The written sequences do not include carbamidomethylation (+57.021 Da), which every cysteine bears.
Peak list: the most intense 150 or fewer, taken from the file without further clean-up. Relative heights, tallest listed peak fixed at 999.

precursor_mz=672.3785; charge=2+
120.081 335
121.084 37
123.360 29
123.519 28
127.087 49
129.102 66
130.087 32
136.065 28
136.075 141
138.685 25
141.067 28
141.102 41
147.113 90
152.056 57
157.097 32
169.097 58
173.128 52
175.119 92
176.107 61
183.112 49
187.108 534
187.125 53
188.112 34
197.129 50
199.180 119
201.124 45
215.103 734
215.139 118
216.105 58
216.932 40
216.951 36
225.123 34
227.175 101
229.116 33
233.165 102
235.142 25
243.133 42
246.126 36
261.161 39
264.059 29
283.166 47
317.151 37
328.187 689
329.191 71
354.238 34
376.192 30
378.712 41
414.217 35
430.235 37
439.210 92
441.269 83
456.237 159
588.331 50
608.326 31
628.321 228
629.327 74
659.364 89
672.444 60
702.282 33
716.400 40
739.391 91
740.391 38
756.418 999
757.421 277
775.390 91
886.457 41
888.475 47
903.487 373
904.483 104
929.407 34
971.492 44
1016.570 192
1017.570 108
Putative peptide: DVILFPAMRPGK
Certainty: 99%
Elemental formula: C62H102N16O15S
Calculated monoisotopic mass: 1342.7431 Da
Error: -0.5 ppm
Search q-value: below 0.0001
Protein match: Lysine--tRNA ligase (lysS, B4F0M6)
Location: 493-504
Species: Proteus mirabilis
Assigned peaks: y1 147.113, y6 659.364, y7++ 378.712, y8 903.487, y9 1016.570, b2 215.103, b3 328.187, b4 441.269, b5 588.331, b7 756.418, y1-H2O 129.102, y1-NH3 130.087, y7-NH3 739.391, y8-NH3 886.457, a2 187.108, internal PA-CO 141.102, internal PA 169.097, internal IL-CO 199.180, internal IL 227.175, internal LF-CO 233.165, internal LF 261.161, internal PAMR 456.237, imm(F) 120.081, imm(F) iso1 121.084, a2 iso1 188.112, b2 iso1 216.105, b3 iso1 329.191, y7-NH3 iso1 740.391, b7 iso1 757.421, y8 iso1 904.483, y9 iso1 1017.570

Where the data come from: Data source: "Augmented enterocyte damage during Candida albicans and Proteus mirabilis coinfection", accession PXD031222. Organisms in this study: Candida albicans and Proteus mirabilis HI4320. Experimental condition: strain: HI4320; medium: KBM cell culture medium; treatment: none (unconditioned medium); time: 5 h. Digest: trypsin. Measured on Q Exactive HF.